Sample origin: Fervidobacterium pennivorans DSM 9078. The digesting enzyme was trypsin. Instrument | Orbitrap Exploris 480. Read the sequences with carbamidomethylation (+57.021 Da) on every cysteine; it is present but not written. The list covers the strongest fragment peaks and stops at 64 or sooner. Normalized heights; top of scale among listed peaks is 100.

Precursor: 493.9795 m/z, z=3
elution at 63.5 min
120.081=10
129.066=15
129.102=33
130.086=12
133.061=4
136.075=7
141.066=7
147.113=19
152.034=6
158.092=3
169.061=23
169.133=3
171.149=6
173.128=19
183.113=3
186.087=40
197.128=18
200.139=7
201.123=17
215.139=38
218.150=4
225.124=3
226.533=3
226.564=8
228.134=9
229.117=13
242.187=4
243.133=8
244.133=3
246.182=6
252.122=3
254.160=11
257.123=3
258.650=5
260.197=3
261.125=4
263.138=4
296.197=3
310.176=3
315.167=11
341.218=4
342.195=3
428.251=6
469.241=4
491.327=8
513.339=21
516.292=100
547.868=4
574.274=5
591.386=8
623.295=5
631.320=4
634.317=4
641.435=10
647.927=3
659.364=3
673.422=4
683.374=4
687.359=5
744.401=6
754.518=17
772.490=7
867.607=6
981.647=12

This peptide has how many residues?
It has 14 residues.

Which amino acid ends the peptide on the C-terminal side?
K = lysine.

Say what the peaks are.
186.087 b2, 129.102 y1-H2O, 169.061 b2-NH3, 513.339 y5, 147.113 y1, 754.518 y7, 130.086 y1-NH3, 981.647 y9, 315.167 int(SIN), 641.435 y6, 591.386 y11++, 491.327 y9++, 867.607 y8, 428.251 int(ISIN), 246.182 y2, 547.868 y10++, 341.218 int(INI), 158.092 a2, 647.927 y12++

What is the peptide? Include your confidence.
#1 GQISINIIKPGIVK, probability 0.99

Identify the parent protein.
WxcM-like protein,NAD dependent epimerase/dehydratase family protein (Ferpe_0105, H9U9S4), residues 272 to 285.

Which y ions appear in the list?
y1, y2, y5, y6, y7, y8, y9, y10, y11 and y12.

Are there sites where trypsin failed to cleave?
Zero missed sites.